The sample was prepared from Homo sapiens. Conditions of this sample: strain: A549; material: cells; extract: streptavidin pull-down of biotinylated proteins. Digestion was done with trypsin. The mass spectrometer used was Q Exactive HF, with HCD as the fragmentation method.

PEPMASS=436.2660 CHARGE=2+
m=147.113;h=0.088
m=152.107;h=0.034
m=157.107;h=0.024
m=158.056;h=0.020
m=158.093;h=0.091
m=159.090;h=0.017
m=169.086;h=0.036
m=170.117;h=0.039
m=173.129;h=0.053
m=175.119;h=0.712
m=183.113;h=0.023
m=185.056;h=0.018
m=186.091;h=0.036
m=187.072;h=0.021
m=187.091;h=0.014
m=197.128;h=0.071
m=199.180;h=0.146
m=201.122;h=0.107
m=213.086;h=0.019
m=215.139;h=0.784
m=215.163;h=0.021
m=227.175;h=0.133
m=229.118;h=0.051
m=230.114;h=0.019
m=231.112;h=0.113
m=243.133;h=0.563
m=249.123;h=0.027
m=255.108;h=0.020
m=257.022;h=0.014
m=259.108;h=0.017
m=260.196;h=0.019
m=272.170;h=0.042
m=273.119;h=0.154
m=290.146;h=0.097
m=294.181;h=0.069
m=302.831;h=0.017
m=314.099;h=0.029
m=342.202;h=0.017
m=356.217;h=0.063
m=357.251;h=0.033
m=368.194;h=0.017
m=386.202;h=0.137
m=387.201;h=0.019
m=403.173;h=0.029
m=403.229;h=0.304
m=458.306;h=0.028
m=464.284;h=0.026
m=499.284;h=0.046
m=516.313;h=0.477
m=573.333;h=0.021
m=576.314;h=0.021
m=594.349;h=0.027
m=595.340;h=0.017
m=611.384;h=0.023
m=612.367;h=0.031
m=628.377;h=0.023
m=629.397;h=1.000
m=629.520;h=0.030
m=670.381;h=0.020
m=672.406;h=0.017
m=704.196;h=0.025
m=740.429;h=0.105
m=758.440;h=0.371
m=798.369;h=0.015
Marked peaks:
175.12: y1
403.23: y3
516.31: y4
629.40: y5
758.44: y6
243.13: b2
356.22: b3
157.11: y1-H2O
158.09: y1-NH3
386.20: y3-NH3
499.28: y4-NH3
611.38: y5-H2O
612.37: y5-NH3
740.43: y6-H2O
215.14: a2
199.18: internal-LL-CO
201.12: internal-LD-CO
227.18: internal-LL
229.12: internal-LD
342.20: internal-LLD
Candidates:
- LELLDLR (40%)
- LEILDLR (40%)
- LELLLDR (15%)
Neutral mass: 870.517 Da